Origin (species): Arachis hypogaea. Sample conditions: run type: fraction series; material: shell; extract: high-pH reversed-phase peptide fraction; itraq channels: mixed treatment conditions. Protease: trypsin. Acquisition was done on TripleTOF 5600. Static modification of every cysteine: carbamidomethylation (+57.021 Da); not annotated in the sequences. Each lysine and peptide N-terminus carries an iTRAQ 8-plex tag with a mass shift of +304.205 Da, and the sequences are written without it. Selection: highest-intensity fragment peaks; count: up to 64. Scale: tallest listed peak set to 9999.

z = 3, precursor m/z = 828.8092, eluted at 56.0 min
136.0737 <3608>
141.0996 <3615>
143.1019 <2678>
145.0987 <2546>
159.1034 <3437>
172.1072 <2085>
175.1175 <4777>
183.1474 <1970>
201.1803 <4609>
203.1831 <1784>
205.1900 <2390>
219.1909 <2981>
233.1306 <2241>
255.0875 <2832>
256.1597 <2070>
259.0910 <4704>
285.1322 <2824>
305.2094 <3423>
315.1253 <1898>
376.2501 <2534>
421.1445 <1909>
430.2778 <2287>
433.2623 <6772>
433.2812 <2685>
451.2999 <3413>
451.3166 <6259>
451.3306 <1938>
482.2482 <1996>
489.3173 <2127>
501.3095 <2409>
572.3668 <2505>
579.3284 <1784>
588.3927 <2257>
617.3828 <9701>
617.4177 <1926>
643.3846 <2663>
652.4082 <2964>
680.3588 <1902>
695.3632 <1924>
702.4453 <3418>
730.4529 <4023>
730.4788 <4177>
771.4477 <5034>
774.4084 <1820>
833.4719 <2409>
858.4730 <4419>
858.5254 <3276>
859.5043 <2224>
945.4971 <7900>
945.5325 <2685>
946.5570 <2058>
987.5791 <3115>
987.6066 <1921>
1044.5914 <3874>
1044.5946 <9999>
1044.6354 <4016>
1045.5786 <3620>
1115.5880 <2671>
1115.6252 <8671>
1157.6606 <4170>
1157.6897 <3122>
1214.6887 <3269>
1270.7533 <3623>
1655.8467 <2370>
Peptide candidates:
- QLALQEGLLVGISSGAAAAAAIR, secure
Modified residues: only the fixed ones; Explained intensity: 41%; Bond coverage: 16 of 22; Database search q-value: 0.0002; Order not fixed by the main ion series: L2-A3, G11-I12, G15-A16, A20-I22
Annotated peaks: 175.1175 is y1+, 305.2094 is tag ion, 430.2778 is y4+, 433.2623 is b1+, 501.3095 is y5+, 617.3828 is b3+, 643.3846 is y7+, 730.4788 is b4+, 771.4477 is y9+, 858.4730 is y10+, 858.5254 is b5+, 945.4971 is y11+, 987.5791 is b6+, 1044.5946 is b7+, 1115.6252 is y13+, 1157.6897 is b8+, 1214.6887 is y14+, 1270.7533 is b9+